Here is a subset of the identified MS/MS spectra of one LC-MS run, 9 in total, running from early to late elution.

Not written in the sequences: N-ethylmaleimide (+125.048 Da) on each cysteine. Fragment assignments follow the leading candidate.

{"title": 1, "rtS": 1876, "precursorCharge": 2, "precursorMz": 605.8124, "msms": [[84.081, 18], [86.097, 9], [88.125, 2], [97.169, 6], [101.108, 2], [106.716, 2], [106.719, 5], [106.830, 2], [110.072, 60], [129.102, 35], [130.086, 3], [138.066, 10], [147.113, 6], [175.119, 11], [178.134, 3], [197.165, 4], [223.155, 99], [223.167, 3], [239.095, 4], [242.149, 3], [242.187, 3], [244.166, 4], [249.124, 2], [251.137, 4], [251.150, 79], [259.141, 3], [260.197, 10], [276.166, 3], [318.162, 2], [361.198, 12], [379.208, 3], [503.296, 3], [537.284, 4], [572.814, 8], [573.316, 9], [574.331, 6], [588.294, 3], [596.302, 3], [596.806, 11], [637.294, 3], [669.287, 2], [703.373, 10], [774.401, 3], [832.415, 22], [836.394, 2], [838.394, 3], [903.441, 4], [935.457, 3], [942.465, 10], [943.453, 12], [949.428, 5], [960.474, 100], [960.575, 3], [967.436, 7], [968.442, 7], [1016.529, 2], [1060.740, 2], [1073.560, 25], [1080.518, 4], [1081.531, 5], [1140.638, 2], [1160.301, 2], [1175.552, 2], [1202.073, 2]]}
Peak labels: imm. L/I = 86.097, imm. H = 110.072, y1+ = 175.119, a2+ = 223.155, internal-IQ = 242.149, b2+ = 251.150, y2-NH3+ = 259.141, y2+ = 276.166, b3-H2O+ = 361.198, b3+ = 379.208, y4+ = 503.296, y9++ = 537.284, y5+ = 574.331, precursor-H2O++ = 596.806, b5+ = 637.294, y6+ = 703.373, y7+ = 832.415, b7+ = 836.394, b8+ = 935.457, y8-H2O+ = 942.465, y8-NH3+ = 943.453, y8+ = 960.474, y9+ = 1073.560
Proposed peptide: HIQEEAQVTR
Confidence in the match: 99%
PTMs: none; Calculated monoisotopic mass: 1209.6102 Da; Precursor error: +0.0 ppm; Bonds covered: 9 of 9; From protein: TIM2 protein (timeout, Q9NAX2); Location: 319-328; Residues whose order the peaks leave open: none

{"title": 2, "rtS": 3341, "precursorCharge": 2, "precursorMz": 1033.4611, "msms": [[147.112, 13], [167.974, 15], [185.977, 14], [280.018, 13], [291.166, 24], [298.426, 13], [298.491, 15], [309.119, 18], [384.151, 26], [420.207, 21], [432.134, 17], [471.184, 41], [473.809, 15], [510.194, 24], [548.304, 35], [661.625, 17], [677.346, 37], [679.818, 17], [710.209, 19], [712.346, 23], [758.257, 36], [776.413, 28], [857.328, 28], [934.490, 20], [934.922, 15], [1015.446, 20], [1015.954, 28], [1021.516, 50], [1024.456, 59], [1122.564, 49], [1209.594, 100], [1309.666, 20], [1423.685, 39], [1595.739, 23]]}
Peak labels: y1+ = 147.112, y3+ = 291.166, b3-H2O+ = 309.119, b4+ = 384.151, y4+ = 420.207, b5+ = 471.184, b6-H2O+ = 510.194, y5+ = 548.304, y6+ = 677.346, y14++ = 712.346, b8+ = 758.257, y7+ = 776.413, b9+ = 857.328, y9+ = 934.490, y10+ = 1021.516, precursor-H2O++ = 1024.456, y11+ = 1122.564, y12+ = 1209.594, y14+ = 1423.685, y16+ = 1595.739
Proposed peptide: (pyro)-QSQGSGDDVSTSSAVEKEGSK
Confidence in the match: 99%
PTMs: cyclisation to pyroglutamate on the N-terminus; Calculated monoisotopic mass: 2064.9084 Da; Precursor error: -0.3 ppm; Bonds covered: 14 of 20; From protein: E1 ubiquitin-activating enzyme (Uba1, Q8T0L3); Location: 110-130; Residues whose order the peaks leave open: Q1-G4, G6-D7, S13-A14, G19-S20

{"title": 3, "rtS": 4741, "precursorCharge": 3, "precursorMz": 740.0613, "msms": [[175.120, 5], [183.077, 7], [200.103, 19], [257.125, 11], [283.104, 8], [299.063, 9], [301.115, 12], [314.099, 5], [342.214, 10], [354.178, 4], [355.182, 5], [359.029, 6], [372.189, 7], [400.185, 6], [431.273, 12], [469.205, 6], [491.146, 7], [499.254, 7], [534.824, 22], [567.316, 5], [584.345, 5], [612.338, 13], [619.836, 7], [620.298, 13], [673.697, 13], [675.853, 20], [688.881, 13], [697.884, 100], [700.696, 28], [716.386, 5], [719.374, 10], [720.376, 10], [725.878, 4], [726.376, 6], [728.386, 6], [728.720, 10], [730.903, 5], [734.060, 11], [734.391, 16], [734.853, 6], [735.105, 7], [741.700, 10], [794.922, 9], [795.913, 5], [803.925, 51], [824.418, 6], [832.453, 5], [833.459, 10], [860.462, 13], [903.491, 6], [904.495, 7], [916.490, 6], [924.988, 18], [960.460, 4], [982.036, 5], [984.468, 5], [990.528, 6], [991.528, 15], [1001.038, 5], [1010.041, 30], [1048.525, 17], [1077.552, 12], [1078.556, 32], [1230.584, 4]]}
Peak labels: y1+ = 175.120, b2-NH3+ = 183.077, b2+ = 200.103, b3+ = 257.125, b5+ = 499.254, y9++ = 534.824, a6+ = 584.345, b6+ = 612.338, y18+++ = 673.697, y12-H2O++ = 688.881, y12++ = 697.884, y19+++ = 716.386, precursor-H2O+++ = 734.060, precursor-NH3+++ = 734.391, y14-H2O++ = 794.922, y14++ = 803.925, b8+ = 824.418, y15++ = 860.462, y16++ = 924.988, y18-H2O++ = 1001.038, y18++ = 1010.041
Proposed peptide: AQGLEIPDPNDKRPTRPGTR
Confidence in the match: 90%
PTMs: none; Calculated monoisotopic mass: 2217.1614 Da; Precursor error: +0.3 ppm; Bonds covered: 9 of 19; Residues whose order the peaks leave open: P7-D8, P9-D11, K12-T19

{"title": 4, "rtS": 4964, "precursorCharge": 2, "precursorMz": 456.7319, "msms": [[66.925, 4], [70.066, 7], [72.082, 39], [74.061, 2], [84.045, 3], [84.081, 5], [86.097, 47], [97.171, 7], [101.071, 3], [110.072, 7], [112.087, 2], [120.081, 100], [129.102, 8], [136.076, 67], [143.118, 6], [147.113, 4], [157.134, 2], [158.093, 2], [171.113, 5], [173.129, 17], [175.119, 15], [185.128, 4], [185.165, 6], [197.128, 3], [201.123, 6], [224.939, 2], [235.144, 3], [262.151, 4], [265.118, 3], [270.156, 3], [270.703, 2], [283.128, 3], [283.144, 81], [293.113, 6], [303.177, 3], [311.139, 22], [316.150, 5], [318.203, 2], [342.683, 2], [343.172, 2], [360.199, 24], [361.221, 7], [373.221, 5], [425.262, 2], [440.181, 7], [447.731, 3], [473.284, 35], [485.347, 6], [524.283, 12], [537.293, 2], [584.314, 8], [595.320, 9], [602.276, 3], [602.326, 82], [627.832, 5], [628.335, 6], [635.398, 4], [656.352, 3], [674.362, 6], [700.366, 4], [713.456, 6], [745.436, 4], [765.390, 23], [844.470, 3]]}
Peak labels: imm. E-H2O = 84.045, imm. L/I = 86.097, imm. Q = 101.071, imm. R-NH3 = 112.087, imm. F = 120.081, imm. Y = 136.076, internal-LG-CO = 143.118, y1-NH3+ = 158.093, internal-LG = 171.113, y1+ = 175.119, internal-YE-CO = 265.118, a2+ = 283.144, internal-YE = 293.113, y2+ = 303.177, b2+ = 311.139, y3-NH3+ = 343.172, y3+ = 360.199, b3+ = 440.181, precursor-H2O++ = 447.731, y4+ = 473.284, y5-H2O+ = 584.314, y5+ = 602.326, y6+ = 765.390
Proposed peptide: FYELGQR
Confidence in the match: 99%
PTMs: none; Calculated monoisotopic mass: 911.4501 Da; Precursor error: -1.0 ppm; Bonds covered: 6 of 6; From protein: Protein lava lamp (lva, Q8MSS1); Location: 1472-1478; Residues whose order the peaks leave open: none
Likely co-fragmented peptide: LYRPGSVAYVSR [z=3] - y2+ = 262.151, y3+ = 361.221, y4+ = 524.283, y5+ = 595.320, b6+ = 674.362, b8+ = 844.470

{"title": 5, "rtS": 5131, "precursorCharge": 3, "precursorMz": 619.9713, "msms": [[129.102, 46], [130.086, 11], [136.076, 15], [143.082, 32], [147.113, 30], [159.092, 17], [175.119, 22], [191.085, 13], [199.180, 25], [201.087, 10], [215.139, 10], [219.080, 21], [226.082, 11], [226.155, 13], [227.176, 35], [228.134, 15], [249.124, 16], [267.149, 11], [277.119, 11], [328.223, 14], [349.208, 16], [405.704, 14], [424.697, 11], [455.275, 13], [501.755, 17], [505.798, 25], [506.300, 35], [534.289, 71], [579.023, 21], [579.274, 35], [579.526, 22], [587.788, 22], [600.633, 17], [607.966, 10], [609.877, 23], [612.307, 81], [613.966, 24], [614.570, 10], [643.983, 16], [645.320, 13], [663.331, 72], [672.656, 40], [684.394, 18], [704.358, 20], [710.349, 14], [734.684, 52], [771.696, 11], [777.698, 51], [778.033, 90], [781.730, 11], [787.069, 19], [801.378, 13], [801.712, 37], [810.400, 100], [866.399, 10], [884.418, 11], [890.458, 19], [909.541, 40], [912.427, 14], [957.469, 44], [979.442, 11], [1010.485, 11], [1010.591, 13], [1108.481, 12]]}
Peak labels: y1-H2O+ = 129.102, y1-NH3+ = 130.086, y1+ = 147.113, b2-NH3+ = 226.082, y3+ = 349.208, y7++ = 405.704, y5+ = 534.289, precursor-H2O+++ = 613.966, y6-H2O+ = 645.320, y6+ = 663.331, b6-NH3+ = 710.349, y7+ = 810.400, b8-NH3+ = 884.418, y8+ = 957.469
Proposed peptide: QNLKENSSFFEGQTTK
Confidence in the match: 90%
PTMs: none; Calculated monoisotopic mass: 1856.8905 Da; Precursor error: +0.9 ppm; Bonds covered: 6 of 15; From protein: rRNA biogenesis protein RRP5 (Rrp5, Q9VC94); Location: 561-576; Residues whose order the peaks leave open: Q1-S8, G12-Q13
Likely co-fragmented peptide: ILTPKPETPLK [z=2] - b2+ = 227.176, b3+ = 328.223, y6+ = 684.394, y8+ = 909.541, y9+ = 1010.591

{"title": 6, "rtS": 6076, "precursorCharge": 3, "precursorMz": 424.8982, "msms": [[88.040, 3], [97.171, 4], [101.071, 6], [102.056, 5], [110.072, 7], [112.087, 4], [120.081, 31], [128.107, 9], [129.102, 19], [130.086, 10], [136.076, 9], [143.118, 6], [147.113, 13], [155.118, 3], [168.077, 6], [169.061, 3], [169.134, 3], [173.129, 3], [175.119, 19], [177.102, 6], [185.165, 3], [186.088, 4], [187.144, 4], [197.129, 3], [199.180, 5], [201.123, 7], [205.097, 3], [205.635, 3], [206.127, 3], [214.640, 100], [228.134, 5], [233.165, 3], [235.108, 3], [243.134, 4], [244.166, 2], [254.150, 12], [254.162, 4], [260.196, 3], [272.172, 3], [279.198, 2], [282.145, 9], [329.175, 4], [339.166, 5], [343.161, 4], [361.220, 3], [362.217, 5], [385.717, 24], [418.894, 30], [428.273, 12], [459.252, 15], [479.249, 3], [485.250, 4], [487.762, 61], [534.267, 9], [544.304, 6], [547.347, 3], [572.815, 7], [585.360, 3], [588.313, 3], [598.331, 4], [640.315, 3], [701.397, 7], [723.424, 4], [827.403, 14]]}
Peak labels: imm. D = 88.040, a1+ = 101.071, imm. R-NH3 = 112.087, imm. F = 120.081, b2-H2O+ = 168.077, b2-NH3+ = 169.061, y1+ = 175.119, internal-GF-CO = 177.102, b2+ = 186.088, internal-GF = 205.097, y3-NH3++ = 206.127, y3++ = 214.640, internal-LN = 228.134, internal-PR = 254.162, b3-NH3+ = 282.145, y5++ = 329.175, b4-NH3+ = 339.166, internal-LND = 343.161, y6++ = 385.717, precursor-H2O+++ = 418.894, y3+ = 428.273, y7++ = 459.252, y8-NH3++ = 479.249, b5-H2O+ = 485.250, y8++ = 487.762, y9++ = 544.304, y10++ = 572.815, b6-H2O+ = 598.331, y5-NH3+ = 640.315, b8-H2O+ = 827.403
Proposed peptide: QGIGFLNDPRR
Confidence in the match: 99%
PTMs: none; Calculated monoisotopic mass: 1271.6735 Da; Precursor error: -0.5 ppm; Bonds covered: 8 of 10; From protein: Regulator of nonsense transcripts 1 homolog (Upf1, Q9VYS3); Location: 828-838; Residues whose order the peaks leave open: N7-D8, P9-R10

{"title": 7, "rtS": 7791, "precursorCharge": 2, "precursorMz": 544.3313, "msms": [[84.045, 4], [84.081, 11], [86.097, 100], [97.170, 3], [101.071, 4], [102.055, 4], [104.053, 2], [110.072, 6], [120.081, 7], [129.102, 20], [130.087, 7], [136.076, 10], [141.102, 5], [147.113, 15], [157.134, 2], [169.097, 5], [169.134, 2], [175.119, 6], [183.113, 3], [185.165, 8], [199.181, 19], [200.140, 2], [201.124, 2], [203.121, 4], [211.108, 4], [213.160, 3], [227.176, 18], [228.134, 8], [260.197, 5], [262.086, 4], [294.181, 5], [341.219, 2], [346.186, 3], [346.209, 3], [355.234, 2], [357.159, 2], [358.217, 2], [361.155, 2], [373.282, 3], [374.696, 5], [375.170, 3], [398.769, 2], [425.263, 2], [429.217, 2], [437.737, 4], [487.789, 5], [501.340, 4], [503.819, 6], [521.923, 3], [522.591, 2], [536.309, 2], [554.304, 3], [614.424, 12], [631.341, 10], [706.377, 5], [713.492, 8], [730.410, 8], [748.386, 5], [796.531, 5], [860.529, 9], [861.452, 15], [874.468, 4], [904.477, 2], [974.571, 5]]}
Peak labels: imm. Q-NH3 = 84.045, imm. K-NH3 = 84.081, imm. L/I = 86.097, imm. Q = 101.071, imm. M = 104.053, y1-H2O+ = 129.102, y1-NH3+ = 130.087, y1+ = 147.113, internal-VI-CO = 185.165, internal-IL-CO = 199.181, a2+ = 200.140, b2-NH3+ = 211.108, internal-VI = 213.160, internal-IL = 227.176, b2+ = 228.134, y2+ = 260.197, internal-NM(ox) = 262.086, internal-VIQ = 341.219, internal-IQI = 355.234, b3-H2O+ = 357.159, internal-NM(ox)V = 361.155, y3+ = 373.282, b3+ = 375.170, y8++ = 487.789, y4+ = 501.340, y5+ = 614.424, y6+ = 713.492, y7-CH4SO+ = 796.531, y7+ = 860.529, y8+ = 974.571
Proposed peptide: INM(ox)VIQILK
Confidence in the match: 99%
PTMs: oxidation on M3; Calculated monoisotopic mass: 1086.6471 Da; Precursor error: +0.9 ppm; Bonds covered: 8 of 8; Residues whose order the peaks leave open: none

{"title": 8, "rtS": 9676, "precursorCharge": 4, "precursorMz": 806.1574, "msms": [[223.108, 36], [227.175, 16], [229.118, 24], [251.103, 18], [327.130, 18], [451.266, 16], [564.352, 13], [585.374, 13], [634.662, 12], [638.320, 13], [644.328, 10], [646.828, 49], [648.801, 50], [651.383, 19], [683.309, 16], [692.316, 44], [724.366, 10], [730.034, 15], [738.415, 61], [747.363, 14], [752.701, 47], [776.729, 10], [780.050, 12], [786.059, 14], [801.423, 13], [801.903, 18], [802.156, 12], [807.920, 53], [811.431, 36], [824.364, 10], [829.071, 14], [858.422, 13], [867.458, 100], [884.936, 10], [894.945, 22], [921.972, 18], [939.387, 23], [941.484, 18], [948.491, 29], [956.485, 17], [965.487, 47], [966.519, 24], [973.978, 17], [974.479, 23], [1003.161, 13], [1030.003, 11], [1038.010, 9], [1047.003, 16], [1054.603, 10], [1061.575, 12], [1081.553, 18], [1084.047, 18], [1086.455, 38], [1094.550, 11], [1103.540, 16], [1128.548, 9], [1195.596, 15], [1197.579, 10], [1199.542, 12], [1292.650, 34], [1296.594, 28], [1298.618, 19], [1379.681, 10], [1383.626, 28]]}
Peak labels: internal-PND = 327.130, y3+ = 451.266, y4+ = 564.352, y11-NH3++ = 638.320, y11++ = 646.828, y5+ = 651.383, y6+ = 738.415, b21+++ = 752.701, precursor-NH3++++ = 801.903, precursor-NH3++++ iso1 = 802.156, y7+ = 867.458, b17++ = 921.972, b18-H2O++ = 956.485, b18++ = 965.487, y8+ = 966.519, y17-NH3++ = 973.978, y17-NH3++ iso1 = 974.479, y27+++ = 1003.161, y9+ = 1081.553, b21++ = 1128.548, y10+ = 1195.596, y11+ = 1292.650, y12+ = 1379.681
Proposed peptide: TLADKLFGSSHTNKENVSPNDVESSILYR
Confidence in the match: 90%
PTMs: none; Calculated monoisotopic mass: 3220.6000 Da; Precursor error: +0.1 ppm; Bonds covered: 11 of 28; From protein: non-specific serine/threonine protein kinase (sti, M9PI41); Location: 1268-1296; Residues whose order the peaks leave open: T1-L2, A3-V17, L27-R29

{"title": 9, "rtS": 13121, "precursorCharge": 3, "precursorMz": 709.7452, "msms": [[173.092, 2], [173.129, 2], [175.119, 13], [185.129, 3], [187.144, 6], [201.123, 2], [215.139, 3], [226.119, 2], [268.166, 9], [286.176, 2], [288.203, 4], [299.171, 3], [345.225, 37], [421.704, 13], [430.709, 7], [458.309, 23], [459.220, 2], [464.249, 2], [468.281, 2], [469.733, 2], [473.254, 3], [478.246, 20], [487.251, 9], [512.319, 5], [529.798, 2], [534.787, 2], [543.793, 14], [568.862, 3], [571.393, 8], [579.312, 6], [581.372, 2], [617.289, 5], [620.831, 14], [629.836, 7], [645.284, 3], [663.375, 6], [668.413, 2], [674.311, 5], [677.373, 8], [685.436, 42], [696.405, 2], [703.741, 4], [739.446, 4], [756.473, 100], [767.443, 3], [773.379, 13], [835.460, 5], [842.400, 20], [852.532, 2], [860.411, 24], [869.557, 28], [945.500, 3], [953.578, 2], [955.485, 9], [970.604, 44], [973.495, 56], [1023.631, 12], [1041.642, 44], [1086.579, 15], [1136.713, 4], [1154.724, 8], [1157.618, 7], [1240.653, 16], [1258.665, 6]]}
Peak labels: internal-AT = 173.092, internal-SL-CO = 173.129, y1+ = 175.119, internal-IA = 185.129, internal-TI-CO = 187.144, internal-SL = 201.123, internal-TI = 215.139, internal-IAT-H2O = 268.166, internal-IAT = 286.176, y2+ = 288.203, internal-IAN = 299.171, y3+ = 345.225, b9-H2O++ = 421.704, b9++ = 430.709, y4+ = 458.309, b4+ = 459.220, b10-H2O++ = 478.246, b10++ = 487.251, y10-H2O++ = 512.319, b11-H2O++ = 534.787, b11++ = 543.793, y11-H2O++ = 568.862, y5+ = 571.393, b12++ = 579.312, b6+ = 617.289, b13-H2O++ = 620.831, b13++ = 629.836, y6-NH3+ = 668.413, b7+ = 674.311, b14-H2O++ = 677.373, y6+ = 685.436, precursor-H2O+++ = 703.741, y7-NH3+ = 739.446, y7+ = 756.473, b8+ = 773.379, b17++ = 835.460, b9-H2O+ = 842.400, y8-NH3+ = 852.532, b9+ = 860.411, y8+ = 869.557, a10+ = 945.500, y9-NH3+ = 953.578, b10-H2O+ = 955.485, y9+ = 970.604, b10+ = 973.495, y10-H2O+ = 1023.631, y10+ = 1041.642, b11+ = 1086.579, y11-H2O+ = 1136.713, y11+ = 1154.724, b12+ = 1157.618, b13-H2O+ = 1240.653, b13+ = 1258.665
Proposed peptide: KSDQSAGVSLIATIANILGLR
Confidence in the match: 99%
PTMs: none; Calculated monoisotopic mass: 2126.2059 Da; Precursor error: +3.7 ppm; Bonds covered: 16 of 20; From protein: Fatty acid synthase (FASN1, B7Z001); Location: 2145-2165; Residues whose order the peaks leave open: K1-Q4, S5-A6

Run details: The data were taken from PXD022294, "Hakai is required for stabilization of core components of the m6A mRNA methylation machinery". The sample analysed here came from Drosophila melanogaster. Sample details: strain: S2R+; material: cells; genotype: control knockdown (lacZ dsRNA). The proteins underwent trypsin digestion. The instrument in this experiment was Q Exactive Plus; ions were fragmented by HCD.